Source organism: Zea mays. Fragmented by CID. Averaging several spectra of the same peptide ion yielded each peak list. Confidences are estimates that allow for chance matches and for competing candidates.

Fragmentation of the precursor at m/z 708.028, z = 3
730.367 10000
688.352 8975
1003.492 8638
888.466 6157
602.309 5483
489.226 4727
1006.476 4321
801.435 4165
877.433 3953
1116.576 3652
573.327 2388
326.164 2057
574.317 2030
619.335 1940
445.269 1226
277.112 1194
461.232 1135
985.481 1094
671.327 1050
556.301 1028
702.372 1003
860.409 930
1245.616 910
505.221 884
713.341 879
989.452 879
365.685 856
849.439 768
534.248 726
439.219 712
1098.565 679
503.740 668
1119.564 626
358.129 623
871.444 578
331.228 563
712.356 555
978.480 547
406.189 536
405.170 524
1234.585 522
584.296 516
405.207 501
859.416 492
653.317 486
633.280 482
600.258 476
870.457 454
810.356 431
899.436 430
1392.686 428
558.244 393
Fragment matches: 331.228 y3; 445.269 y4; 573.327 y5; 688.352 y6; 801.435 y7; 888.466 y8; 1003.492 y9; 1116.576 y10; 1245.616 y11; 1392.686 y12; 326.164 b3; 489.226 b4; 602.309 b5; 730.367 b6; 877.433 b7; 1006.476 b8; 1119.564 b9; 1234.585 b10; 556.301 y5-NH3; 671.327 y6-NH3; 870.457 y8-H2O; 871.444 y8-NH3; 985.481 y9-H2O; 1098.565 y10-H2O; 584.296 b5-H2O; 712.356 b6-H2O; 713.341 b6-NH3; 859.416 b7-H2O; 860.409 b7-NH3; 989.452 b8-NH3; 461.232 a4; 574.317 a5; 702.372 a6; 849.439 a7; 978.480 a8; 277.112 internal-FE; 358.129 internal-DQN; 405.170 internal-QFE; 405.207 internal-YLQ; 406.189 internal-EYL; 505.221 internal-FELD; 534.248 internal-EYLQ
Call: PVEYLQFELDSLDQNLAK 99%
Modifications: none
Molecular formula: C96H148N22O32
Intensity explained: 93%
Bonds covered: 13 of 17
Order not fixed by the main ion series: P1-E3, L16-K18